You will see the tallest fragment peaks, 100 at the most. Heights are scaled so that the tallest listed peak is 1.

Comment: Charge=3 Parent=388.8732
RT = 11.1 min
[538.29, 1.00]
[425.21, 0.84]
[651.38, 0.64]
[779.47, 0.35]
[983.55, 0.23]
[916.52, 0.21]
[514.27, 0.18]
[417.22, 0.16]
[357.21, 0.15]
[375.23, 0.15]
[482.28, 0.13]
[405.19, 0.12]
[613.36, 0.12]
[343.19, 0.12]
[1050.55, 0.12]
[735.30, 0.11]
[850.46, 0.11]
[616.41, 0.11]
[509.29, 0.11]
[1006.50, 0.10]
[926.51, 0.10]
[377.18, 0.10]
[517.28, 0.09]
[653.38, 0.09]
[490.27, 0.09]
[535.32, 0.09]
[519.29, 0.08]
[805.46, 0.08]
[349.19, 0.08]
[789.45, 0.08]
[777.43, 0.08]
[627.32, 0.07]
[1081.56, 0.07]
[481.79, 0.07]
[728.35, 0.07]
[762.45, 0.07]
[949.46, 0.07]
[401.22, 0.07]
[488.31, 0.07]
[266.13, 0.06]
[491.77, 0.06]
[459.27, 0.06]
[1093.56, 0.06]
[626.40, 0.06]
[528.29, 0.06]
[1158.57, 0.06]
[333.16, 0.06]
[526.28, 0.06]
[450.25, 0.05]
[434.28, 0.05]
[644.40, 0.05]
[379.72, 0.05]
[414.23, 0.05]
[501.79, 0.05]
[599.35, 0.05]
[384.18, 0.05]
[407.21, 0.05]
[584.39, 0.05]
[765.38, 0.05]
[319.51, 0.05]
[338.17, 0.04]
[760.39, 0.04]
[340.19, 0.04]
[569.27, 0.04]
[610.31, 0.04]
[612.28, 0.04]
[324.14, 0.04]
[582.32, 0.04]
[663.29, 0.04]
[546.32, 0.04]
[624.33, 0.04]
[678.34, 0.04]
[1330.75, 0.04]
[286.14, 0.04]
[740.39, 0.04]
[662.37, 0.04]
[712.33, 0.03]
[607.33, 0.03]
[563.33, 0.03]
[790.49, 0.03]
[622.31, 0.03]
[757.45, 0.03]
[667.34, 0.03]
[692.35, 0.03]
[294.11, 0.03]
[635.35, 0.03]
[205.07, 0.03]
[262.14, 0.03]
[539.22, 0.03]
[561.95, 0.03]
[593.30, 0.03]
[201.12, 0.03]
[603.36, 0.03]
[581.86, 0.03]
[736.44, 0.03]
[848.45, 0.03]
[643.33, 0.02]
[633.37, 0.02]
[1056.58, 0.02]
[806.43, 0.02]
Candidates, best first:
  M[Oxidation]THKLLSRY | 99%
Mods: oxidation on M1 | Formula: C51H85N15O14S | Precursor error: -12.3 ppm | Intensity explained: 44% | Backbone bonds with an ion: 8 of 8 | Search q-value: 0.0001 | Source protein: Cytoplasmic FMR1-interacting protein 1 (CYFIP1, Q7L576) | Precursor neutral mass: 1163.598 Da | Residues the ladder does not order: none
Peaks accounted for: 201.12 -> internal-LS | 338.17 -> y2 | 357.21 -> internal-LSR | 414.23 -> b7 2+ | 425.21 -> y3 | 450.25 -> y7-NH3 2+ | 509.29 -> y8 2+ | 538.29 -> y4 | 563.33 -> b5-CH4SO | 627.32 -> b5 | 633.37 -> y5-H2O | 651.38 -> y5 | 740.39 -> b6 | 762.45 -> y6-NH3 | 779.47 -> y6 | 916.52 -> y7 | 983.55 -> b8

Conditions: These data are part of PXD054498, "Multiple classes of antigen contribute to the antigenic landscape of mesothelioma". The sample comes from Homo sapiens. Sample details: material: pleural effusion cells; clinical group: epithelioid malignant pleural mesothelioma; extract: HLA class I peptides (W6/32 immunoprecipitation). The peptides went into the measurement without being digested by a protease. The data come from Bruker Daltonics timsTOF series.